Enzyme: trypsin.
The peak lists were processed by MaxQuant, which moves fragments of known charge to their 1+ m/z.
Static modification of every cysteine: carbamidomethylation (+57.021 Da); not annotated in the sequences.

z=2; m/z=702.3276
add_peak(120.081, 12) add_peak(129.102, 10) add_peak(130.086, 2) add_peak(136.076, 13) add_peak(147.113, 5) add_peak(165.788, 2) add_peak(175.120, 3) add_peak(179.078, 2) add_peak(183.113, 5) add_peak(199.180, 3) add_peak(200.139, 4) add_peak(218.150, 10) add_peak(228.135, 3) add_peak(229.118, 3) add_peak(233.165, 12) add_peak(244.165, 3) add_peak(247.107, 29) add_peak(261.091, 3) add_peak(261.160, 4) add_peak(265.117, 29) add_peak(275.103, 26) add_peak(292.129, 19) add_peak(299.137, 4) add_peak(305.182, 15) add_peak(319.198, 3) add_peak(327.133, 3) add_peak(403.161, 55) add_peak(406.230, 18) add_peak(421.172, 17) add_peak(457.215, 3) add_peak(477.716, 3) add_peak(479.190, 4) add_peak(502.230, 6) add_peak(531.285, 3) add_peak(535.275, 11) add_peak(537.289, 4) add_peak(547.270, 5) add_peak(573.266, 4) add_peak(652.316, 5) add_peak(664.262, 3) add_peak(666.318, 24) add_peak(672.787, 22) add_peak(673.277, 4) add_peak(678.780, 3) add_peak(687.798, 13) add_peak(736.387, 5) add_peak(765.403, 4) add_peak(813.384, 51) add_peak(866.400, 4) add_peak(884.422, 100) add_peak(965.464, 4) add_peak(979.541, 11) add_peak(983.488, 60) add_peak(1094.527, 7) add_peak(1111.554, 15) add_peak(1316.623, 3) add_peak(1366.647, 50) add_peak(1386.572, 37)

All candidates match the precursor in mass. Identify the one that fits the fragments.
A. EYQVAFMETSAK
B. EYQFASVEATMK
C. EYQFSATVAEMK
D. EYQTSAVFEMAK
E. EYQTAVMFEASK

The peptide is EYQVAFMETSAK (A). b and y ion matches: 11 for A, 4 for B, 4 for C, 5 for D and 5 for E.

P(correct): 99%
Interpreted peaks:
- 120.081: immonium F
- 129.102: y1-H2O
- 130.086: y1-NH3
- 136.076: immonium Y
- 147.113: y1
- 200.139: y2-H2O
- 218.150: y2
- 228.135: int. QV
- 261.091: int. ME
- 265.117: a2
- 275.103: b2-H2O
- 292.129: int. YQ
- 305.182: y3
- 403.161: b3-H2O
- 406.230: y4
- 421.172: b3
- 502.230: b4-H2O
- 535.275: y5
- 547.270: y10-H2O²⁺
- 573.266: b5-H2O
- 666.318: y6
- 813.384: y7
- 866.400: y8-H2O
- 884.422: y8
- 983.488: y9
- 1094.527: y10-NH3
- 1111.554: y10